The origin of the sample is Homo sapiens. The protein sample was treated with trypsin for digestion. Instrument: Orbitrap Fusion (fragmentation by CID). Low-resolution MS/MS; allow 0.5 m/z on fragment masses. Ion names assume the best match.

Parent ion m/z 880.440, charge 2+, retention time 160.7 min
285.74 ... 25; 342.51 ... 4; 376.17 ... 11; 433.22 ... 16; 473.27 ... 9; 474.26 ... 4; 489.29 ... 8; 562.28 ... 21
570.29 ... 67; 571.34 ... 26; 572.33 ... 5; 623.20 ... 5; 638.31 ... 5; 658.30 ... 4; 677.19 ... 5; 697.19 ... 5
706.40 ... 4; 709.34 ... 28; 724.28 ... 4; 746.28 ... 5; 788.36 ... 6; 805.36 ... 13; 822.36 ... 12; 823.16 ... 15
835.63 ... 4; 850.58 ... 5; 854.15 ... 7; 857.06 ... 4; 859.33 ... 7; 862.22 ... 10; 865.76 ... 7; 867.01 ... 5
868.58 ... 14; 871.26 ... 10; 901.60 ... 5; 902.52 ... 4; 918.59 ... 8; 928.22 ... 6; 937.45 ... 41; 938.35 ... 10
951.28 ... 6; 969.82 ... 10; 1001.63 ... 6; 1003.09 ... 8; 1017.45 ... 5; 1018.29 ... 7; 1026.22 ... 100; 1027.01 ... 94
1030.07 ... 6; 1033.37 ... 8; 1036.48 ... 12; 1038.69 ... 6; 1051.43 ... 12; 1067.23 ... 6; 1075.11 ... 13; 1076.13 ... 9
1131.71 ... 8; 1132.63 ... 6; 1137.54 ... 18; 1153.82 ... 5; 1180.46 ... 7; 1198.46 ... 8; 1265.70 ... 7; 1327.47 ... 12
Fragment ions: 376.17 y1; 433.22 y2; 562.28 y3; 709.34 y4; 822.36 y5; 937.45 y6; 1036.48 y7; 1137.54 y8; 1265.70 y9; 623.20 b5; 724.28 b6; 823.16 b7; 938.35 b8; 1051.43 b9; 1198.46 b10; 1327.47 b11; 1033.37 b9-H2O; 1180.46 b10-H2O; 805.36 y5-NH3 or b7-H2O; 871.26 precursor-H2O++
Leading candidate: TDMFQTVDLFEGK[TMT6plex] [very high, 99%]
Chemical formula: C76[13C]4H123N16[15N]O25S
Theoretical neutral mass: 1758.8701 Da
Explained intensity: 32%
Cleavages seen: 9 of 12
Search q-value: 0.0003
Protein's organism: Homo sapiens
Neutral mass: 1758.865 Da
Residues whose order the peaks leave open: T1-F4